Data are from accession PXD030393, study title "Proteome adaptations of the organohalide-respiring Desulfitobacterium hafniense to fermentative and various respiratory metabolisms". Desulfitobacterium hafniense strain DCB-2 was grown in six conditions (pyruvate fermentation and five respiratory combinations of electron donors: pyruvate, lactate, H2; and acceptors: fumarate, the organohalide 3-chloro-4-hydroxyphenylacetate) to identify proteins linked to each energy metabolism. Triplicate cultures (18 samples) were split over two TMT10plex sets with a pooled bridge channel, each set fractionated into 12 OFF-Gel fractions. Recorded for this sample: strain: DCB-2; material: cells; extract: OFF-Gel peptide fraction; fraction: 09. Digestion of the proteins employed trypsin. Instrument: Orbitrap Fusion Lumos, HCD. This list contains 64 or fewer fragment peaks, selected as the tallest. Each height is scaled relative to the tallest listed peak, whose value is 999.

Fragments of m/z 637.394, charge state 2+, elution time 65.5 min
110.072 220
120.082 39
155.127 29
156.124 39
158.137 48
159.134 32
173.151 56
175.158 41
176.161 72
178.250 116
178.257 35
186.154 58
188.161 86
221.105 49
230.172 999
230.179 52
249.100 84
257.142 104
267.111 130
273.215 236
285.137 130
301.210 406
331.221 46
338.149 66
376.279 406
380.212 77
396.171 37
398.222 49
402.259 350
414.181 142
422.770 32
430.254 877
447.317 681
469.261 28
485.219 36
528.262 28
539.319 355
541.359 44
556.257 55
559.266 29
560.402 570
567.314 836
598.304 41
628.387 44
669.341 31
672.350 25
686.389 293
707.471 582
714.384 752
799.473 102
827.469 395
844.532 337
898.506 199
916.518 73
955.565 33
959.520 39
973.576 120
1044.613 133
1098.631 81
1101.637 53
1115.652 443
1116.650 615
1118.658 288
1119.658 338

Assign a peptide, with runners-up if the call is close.
[+229.1629]-AEHFIAK[+229.1629] - 0.99

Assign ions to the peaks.
m/z 230.172: intact tag
m/z 430.254: b2
m/z 567.314: b3
m/z 714.384: b4
m/z 447.317: y2
m/z 707.471: y4
m/z 560.402: y3
m/z 376.279: y1
m/z 301.210: b1
m/z 827.469: b5
m/z 539.319: a3
m/z 402.259: a2
m/z 844.532: y5
m/z 686.389: a4
m/z 273.215: a1
m/z 110.072: immonium H
m/z 898.506: b6
m/z 414.181: int EHF
m/z 285.137: int HF
m/z 267.111: int EH
m/z 973.576: y6
m/z 257.142: int HF-CO
m/z 799.473: a5
m/z 249.100: int EH-H2O
m/z 398.222: int HFI
m/z 628.387: precursor-H2O++
m/z 120.082: immonium F
m/z 396.171: int EHF-H2O
m/z 955.565: y6-H2O
m/z 422.770: y5++
m/z 469.261: int HFIA